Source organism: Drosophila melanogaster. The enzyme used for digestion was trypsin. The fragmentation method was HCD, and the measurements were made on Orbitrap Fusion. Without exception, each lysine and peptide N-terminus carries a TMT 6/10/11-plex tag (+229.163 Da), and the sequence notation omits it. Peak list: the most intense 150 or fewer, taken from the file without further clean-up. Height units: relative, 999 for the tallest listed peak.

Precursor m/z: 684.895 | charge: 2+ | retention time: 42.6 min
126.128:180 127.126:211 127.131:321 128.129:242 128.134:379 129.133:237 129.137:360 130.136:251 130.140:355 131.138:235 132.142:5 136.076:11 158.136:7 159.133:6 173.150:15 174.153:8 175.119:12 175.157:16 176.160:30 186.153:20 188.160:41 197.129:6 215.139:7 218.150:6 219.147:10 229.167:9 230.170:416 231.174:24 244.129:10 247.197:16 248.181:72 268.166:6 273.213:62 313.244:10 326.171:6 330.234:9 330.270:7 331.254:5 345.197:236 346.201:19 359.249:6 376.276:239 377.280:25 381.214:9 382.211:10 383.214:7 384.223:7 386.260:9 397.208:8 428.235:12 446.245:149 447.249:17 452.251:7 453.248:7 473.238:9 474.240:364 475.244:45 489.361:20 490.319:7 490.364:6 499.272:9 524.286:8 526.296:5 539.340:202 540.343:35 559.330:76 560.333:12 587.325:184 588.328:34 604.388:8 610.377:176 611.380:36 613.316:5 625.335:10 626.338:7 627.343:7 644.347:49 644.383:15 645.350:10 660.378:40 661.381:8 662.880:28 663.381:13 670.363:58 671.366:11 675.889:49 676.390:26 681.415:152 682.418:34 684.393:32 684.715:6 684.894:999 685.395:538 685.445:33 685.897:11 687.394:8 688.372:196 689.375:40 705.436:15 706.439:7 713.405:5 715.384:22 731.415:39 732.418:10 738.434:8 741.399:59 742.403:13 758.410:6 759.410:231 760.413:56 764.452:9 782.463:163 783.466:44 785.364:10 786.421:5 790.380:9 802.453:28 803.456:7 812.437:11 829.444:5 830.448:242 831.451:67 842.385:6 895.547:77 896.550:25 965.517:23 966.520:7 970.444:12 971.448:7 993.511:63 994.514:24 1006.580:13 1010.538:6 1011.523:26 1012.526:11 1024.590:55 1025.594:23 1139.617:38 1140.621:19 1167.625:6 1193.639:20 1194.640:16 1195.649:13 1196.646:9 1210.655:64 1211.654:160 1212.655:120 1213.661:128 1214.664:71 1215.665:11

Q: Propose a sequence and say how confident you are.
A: DELTAAYK (99%)

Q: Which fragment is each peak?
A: 126.128 [reporter]; 127.126 [reporter]; 127.131 [reporter]; 128.129 [reporter]; 128.134 [reporter]; 129.133 [reporter]; 129.137 [reporter]; 130.136 [reporter]; 130.140 [reporter]; 131.138 [reporter]; 132.142 [reporter isotope]; 136.076 [imm(Y)]; 197.129 [int. LT-H2O]; 215.139 [int. LT]; 230.170 [tag ion]; 231.174 [tag ion isotope]; 244.129 [int. TAA]; 345.197 [b1]; 346.201 [b1 isotope]; 359.249 [y1-NH3]; 376.276 [y1]; 377.280 [y1 isotope]; 446.245 [a2]; 447.249 [a2 isotope]; 474.240 [b2]; 475.244 [b2 isotope]; 539.340 [y2]; 540.343 [y2 isotope]; 559.330 [a3]; 560.333 [a3 isotope]; 587.325 [b3]; 588.328 [b3 isotope]; 610.377 [y3]; 611.380 [y3 isotope]; 660.378 [a4]; 661.381 [a4 isotope]; 670.363 [b4-H2O]; 671.366 [b4-H2O isotope]; 675.889 [precursor-H2O++]; 676.390 [precursor-H2O++ isotope]; 681.415 [y4]; 682.418 [y4 isotope]; 684.894 [precursor++]; 685.395 [precursor++ isotope]; 685.897 [precursor++ 2nd isotope]; 688.372 [b4]; 689.375 [b4 isotope]; 731.415 [a5]; 732.418 [a5 isotope]; 741.399 [b5-H2O]; 742.403 [b5-H2O isotope]; 759.410 [b5]; 760.413 [b5 isotope]; 764.452 [y5-H2O]; 782.463 [y5]; 783.466 [y5 isotope]; 802.453 [a6]; 803.456 [a6 isotope]; 812.437 [b6-H2O]; 830.448 [b6]; 831.451 [b6 isotope]; 895.547 [y6]; 896.550 [y6 isotope]; 965.517 [a7]; 966.520 [a7 isotope]; 993.511 [b7]; 994.514 [b7 isotope]; 1006.580 [y7-H2O]; 1024.590 [y7]; 1025.594 [y7 isotope]

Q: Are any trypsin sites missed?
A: There are none.

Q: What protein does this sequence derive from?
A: Paramyosin, long form (Prm, P35415), residues 467 to 474.

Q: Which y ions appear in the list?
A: y1, y2, y3, y4, y5, y6 and y7.